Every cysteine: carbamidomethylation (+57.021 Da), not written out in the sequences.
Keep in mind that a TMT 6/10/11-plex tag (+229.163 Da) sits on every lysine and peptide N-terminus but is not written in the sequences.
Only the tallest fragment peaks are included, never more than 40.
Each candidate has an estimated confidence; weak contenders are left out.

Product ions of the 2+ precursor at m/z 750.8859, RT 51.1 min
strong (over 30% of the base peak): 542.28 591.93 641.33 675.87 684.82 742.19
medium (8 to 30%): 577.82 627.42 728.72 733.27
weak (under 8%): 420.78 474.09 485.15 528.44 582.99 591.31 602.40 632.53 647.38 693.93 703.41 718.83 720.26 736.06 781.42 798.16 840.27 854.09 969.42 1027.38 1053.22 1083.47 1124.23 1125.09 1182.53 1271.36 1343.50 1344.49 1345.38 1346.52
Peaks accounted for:
b8++ 542.28
b9++ 591.93
b4+ 602.40
b10++ 641.33
b11++ 684.82
b5+ 703.41
p-H2O++ 742.19
y7-NH3+ 781.42
y7+ 798.16
b6+ 840.27
b7+ 969.42
b8+ 1083.47
b9+ 1182.53
Assignment: GAMLTHENVVSN
Reliability: 0.99
PTMs: only the fixed ones
Mass error: -2.2 ppm
Share of listed intensity explained: 64%
Cleavages seen: 8 of 11
Taxon: Mus musculus
Cleavage: one end was not made by the enzyme
Order not fixed by the main ion series: G1-L4

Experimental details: The analysed material came from Mus musculus. Sample conditions: material: jejunal tissue. The peptides result from digestion with trypsin. Acquisition: CID on Orbitrap Fusion Lumos. Fragment tolerance: 0.5 m/z.